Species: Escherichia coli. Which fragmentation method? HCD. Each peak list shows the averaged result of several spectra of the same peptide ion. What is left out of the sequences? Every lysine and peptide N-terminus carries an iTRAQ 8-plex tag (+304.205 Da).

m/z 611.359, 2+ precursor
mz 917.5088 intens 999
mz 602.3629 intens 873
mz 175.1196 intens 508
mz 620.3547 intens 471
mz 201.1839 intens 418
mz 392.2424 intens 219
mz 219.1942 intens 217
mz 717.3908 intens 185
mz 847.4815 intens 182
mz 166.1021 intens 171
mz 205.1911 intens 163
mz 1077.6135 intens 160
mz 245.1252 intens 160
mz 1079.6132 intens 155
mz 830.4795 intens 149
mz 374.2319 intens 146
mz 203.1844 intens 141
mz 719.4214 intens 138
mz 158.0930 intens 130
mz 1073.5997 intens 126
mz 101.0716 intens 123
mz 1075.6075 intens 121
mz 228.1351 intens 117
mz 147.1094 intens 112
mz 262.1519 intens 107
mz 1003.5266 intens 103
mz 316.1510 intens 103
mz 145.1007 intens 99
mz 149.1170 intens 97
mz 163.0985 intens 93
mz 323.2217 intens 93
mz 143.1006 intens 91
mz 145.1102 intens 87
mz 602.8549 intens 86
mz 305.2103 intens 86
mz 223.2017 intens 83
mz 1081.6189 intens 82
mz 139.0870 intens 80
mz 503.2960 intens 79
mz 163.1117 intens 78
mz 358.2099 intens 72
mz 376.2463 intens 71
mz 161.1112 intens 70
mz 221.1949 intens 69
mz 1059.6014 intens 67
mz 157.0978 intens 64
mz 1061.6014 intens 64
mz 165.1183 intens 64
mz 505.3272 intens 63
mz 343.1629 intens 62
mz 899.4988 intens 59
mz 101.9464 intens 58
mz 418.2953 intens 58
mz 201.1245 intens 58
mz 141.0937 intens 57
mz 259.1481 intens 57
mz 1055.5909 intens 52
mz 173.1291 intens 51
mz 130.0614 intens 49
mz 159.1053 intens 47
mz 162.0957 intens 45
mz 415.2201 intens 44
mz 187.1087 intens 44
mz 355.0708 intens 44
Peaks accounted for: 175.1196 -> y1+ +R; 262.1519 -> y2+ +S; 503.2960 -> y4+ +QI; 602.3629 -> y5+ +V; 717.3908 -> y6+ +D; 830.4795 -> y7+ +I; 392.2424 -> b1+ +S; 505.3272 -> b2+ +I; 620.3547 -> b3+ +D; 719.4214 -> b4+ +V; 847.4815 -> b5+ +Q; 158.0930 -> y1-NH3+; 245.1252 -> y2-NH3+; 358.2099 -> y3-NH3+; 602.8549 -> parent-NH3++; 343.1629 -> internal DVQ; 101.0716 -> immonium Q; 305.2103 -> intact tag
Peptide call: SIDVQISR (99%)
Protein match: DNA-binding dual transcriptional regulator OmpR (ompR, P0AA16)
Order not fixed by the main ion series: none